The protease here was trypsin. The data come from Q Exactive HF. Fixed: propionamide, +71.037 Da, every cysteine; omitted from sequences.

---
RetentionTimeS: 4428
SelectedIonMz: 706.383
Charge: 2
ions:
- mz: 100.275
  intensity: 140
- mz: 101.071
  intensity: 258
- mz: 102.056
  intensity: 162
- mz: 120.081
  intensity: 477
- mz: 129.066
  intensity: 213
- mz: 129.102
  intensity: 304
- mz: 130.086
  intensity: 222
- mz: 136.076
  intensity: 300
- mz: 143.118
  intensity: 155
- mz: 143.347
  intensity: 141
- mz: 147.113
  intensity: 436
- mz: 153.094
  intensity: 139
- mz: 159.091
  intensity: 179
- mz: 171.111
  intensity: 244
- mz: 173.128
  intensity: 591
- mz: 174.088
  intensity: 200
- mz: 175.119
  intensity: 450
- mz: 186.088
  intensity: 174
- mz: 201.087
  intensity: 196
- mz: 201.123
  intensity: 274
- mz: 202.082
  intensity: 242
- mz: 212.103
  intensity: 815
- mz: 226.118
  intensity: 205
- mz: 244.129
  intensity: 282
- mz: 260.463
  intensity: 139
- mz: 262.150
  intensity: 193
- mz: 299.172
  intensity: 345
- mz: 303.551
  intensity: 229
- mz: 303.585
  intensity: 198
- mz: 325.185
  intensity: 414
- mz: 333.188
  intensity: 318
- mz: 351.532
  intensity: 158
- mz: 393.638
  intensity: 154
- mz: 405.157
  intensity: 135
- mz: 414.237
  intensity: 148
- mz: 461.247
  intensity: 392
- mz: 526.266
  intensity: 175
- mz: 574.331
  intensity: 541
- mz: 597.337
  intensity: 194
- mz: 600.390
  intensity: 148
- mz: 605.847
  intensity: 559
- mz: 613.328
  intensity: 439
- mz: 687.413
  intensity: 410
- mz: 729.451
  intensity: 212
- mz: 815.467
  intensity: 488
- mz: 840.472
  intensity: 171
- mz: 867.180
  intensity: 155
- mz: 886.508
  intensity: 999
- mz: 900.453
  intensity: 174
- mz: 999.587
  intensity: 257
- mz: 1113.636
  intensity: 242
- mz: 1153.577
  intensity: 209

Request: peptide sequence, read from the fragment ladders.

Precursor m/z 706.383, charge 2+, neutral mass 1410.751 Da.

The y-ion series, read from the C-terminus, with a start of 19.018 (water plus a proton):
y1 175.119: +156.101 = R
y2 262.150: +87.031 = S
y3 333.188: +71.038 = A
y4 461.247: +128.059 = Q
y5 574.331: +113.084 = L/I
y6 687.413: +113.082 = L/I
y7 815.467: +128.054 = Q
y8 886.508: +71.041 = A
y9 999.587: +113.079 = L/I
y10 1113.636: +114.049 = N
From: last y ion; to: whole peptide (MH+); difference: 298.12 = a gap (residues unknown)

b ions, from the N-terminus, starting at a proton (1.007):
b2 202.082: +201.075 = a gap that may be N + S (this step gives no order)
b(n) 526.266: +324.184 = a gap (residues unknown)

From b 202.082, y 1113.636 and the neutral mass: 97.05 = P

Putting the steps together: (201.075 Da)PNLAQLLQASR. This is not a full sequence. L = Leu or Ile.

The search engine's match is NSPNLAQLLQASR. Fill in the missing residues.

Gap 201.075 -> NS (201.075)
Calculated mass 1410.758 Da; observed 1410.751 Da.

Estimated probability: 99%
Peaks accounted for:
y8: 886.51
y11^2: 605.85
y5: 574.33
y7: 815.47
y1: 175.12
internal PNL: 325.19
y6: 687.41
y4: 461.25
internal NLA: 299.17
y3: 333.19
Imm-Q: 101.07
y9: 999.59
y10: 1113.64
b2: 202.08
a2: 174.09
y11-17^2: 597.34
y2: 262.15
b5: 526.27